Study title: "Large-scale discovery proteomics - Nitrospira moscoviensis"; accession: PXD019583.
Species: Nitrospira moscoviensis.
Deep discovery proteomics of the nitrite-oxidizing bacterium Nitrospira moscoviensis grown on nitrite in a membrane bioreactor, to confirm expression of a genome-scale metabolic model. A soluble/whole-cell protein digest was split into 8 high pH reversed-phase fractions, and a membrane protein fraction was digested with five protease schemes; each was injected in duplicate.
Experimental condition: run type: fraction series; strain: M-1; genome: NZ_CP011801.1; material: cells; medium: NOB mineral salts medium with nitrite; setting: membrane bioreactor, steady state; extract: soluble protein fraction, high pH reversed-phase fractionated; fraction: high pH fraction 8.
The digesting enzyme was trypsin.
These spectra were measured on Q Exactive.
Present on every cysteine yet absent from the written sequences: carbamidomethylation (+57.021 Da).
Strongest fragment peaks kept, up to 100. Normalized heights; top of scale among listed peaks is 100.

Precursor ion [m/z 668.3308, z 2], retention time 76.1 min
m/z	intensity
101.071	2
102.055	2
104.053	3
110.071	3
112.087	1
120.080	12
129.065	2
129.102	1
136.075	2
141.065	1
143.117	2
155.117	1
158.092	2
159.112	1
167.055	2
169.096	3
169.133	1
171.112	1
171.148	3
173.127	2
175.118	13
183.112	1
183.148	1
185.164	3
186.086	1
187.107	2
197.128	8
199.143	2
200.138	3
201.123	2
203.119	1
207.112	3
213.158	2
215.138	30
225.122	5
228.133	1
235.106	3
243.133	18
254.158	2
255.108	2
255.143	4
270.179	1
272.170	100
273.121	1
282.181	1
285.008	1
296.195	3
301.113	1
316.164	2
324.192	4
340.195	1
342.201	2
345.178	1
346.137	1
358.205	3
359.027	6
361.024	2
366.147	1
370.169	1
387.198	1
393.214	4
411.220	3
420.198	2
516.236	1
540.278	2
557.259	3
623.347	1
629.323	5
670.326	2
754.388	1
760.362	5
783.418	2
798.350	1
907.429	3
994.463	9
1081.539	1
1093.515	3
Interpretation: ELVSFMLEDPR, confident
PTMs: none; Theoretical neutral mass: 1334.6540 Da; Error: -5.2 ppm; Explained intensity: 73%; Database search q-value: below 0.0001; Neutral mass: 1334.647 Da
Marked peaks: 102.055 a1; 104.053 imm(M); 112.087 imm(R-NH3); 120.080 imm(F); 158.092 y1-NH3; 159.112 int. VS-CO; 169.096 int. VS-H2O; 175.118 y1; 185.164 int. LV-CO; 187.107 int. VS; 207.112 int. SF-CO; 213.158 int. LV; 215.138 a2; 225.122 b2-H2O; 235.106 int. SF; 243.133 b2; 254.158 y2-H2O; 255.143 y2-NH3; 272.170 y2; 324.192 b3-H2O; 342.201 b3; 366.147 int. SFM; 370.169 y3-NH3; 387.198 y3; 411.220 b4-H2O; 516.236 y4; 629.323 y5; 760.362 y6; 907.429 y7; 994.463 y8